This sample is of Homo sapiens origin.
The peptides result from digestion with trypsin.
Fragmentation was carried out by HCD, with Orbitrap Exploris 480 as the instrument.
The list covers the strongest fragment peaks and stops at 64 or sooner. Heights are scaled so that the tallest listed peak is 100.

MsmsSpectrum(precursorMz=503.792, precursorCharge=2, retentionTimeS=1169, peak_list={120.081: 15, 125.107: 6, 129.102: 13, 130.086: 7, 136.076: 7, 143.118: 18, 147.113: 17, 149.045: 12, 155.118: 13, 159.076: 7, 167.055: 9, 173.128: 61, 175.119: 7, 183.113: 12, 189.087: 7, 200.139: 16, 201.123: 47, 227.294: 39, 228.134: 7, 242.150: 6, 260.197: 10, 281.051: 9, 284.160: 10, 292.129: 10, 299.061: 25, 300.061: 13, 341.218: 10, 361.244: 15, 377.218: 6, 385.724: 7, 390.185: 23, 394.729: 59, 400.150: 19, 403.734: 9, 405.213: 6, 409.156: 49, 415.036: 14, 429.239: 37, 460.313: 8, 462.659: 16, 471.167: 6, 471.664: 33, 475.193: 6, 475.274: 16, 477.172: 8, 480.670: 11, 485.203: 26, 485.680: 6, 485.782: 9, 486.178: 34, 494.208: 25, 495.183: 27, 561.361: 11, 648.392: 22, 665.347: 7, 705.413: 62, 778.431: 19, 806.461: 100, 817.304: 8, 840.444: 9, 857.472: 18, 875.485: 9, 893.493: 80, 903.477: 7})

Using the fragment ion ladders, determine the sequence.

Precursor neutral mass is 1005.569 Da (m/z 503.792, charge state 2+).

Reading from the C-terminal end, the y series starts at water plus a proton (19.018):
y1 147.113: +128.095 = K
y2 260.197: +113.084 = L/I
y3 361.244: +101.047 = T
y4 460.313: +99.069 = V
y5 561.361: +101.048 = T
y6 648.392: +87.031 = S
y7 705.413: +57.021 = G
y8 806.461: +101.048 = T
y9 893.493: +87.032 = S
From the end of the y ladder to the whole peptide (MH+): 113.08 = L/I

The matching peptide is LSTGSTVTIK; 1005.571 Da is its calculated mass. The ladders do not distinguish L from I.

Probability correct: 0.99
Assignments: y1-H2O at 129.10, y1-NH3 at 130.09, y1 at 147.11, TG internal at 159.08, a2 at 173.13, b2-H2O at 183.11, ST internal at 189.09, b2 at 201.12, y2 at 260.20, b3-H2O at 284.16, y3 at 361.24, y8-H2O++ at 394.73, y8++ at 403.73, y4 at 460.31, y5 at 561.36, y6 at 648.39, y7 at 705.41, y8 at 806.46, y9-H2O at 875.49, y9 at 893.49